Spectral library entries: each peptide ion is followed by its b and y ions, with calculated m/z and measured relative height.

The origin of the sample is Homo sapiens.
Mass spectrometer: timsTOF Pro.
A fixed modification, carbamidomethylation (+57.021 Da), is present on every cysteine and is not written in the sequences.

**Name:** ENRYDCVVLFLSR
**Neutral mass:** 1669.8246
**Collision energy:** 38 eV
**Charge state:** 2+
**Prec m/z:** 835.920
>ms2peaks
262.1510 79% <y2>
400.1939 77% <b3>
522.3035 69% <y4>
635.3875 65% <y5>
678.2842 76% <b5>
734.4559 85% <y6>
838.3148 47% <b6>
937.3832 35% <b7>
993.5550 42% <y8>
1036.4517 69% <b8>
1108.5819 100% <y9>
1149.5358 85% <b9>
1271.6453 92% <y10>
1496.7202 32% <b12>

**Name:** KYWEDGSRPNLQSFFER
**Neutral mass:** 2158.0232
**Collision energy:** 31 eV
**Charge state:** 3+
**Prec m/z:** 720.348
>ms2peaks
292.1656 70% <b2>
451.2299 42% <y3>
478.2449 100% <b3>
511.7382 47% <b8++>
569.2880 48% <y9++>
607.2875 44% <b4>
673.8280 73% <b11++>
685.3304 44% <y5>
690.8546 43% <y11++>
719.3653 72% <y12++>
722.3144 31% <b5>
776.8788 72% <y13++>
781.3734 69% <b13++>
841.4001 93% <y14++>
854.9075 85% <b14++>
926.4730 18% <y7>
934.4398 63% <y15++>
992.9630 63% <b16++>
1015.9714 42% <y16++>
1137.5687 77% <y9>

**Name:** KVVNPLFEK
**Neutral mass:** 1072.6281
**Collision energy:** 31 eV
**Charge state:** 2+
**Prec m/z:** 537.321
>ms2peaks
228.1707 48% <b2>
276.1554 27% <y2>
327.2391 51% <b3>
423.2238 41% <y3>
441.2820 19% <b4>
536.3079 16% <y4>
538.3348 54% <b5>
633.3607 100% <y5>
651.4188 16% <b6>
747.4036 33% <y6>
798.4872 23% <b7>
846.4720 39% <y7>
927.5298 18% <b8>
945.5404 12% <y8>

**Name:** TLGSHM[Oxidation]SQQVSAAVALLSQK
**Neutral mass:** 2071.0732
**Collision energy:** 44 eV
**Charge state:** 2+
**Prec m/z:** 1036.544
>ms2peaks
275.1714 65% <y2>
362.2034 95% <y3>
475.2875 71% <y4>
496.2514 78% <b5>
588.3715 100% <y5>
643.2868 72% <b6>
659.4086 65% <y6>
730.3188 65% <b7>
758.4771 35% <y7>
829.5142 58% <y8>
858.3774 91% <b8>
900.5513 63% <y9>
986.4360 29% <b9>
987.5833 27% <y10>
1085.5044 14% <b10>
1086.6517 16% <y11>
1172.5365 29% <b11>
1314.6107 27% <b13>
1342.7689 29% <y13>
1413.6791 77% <b14>
1429.8009 14% <y14>
1597.8003 47% <b16>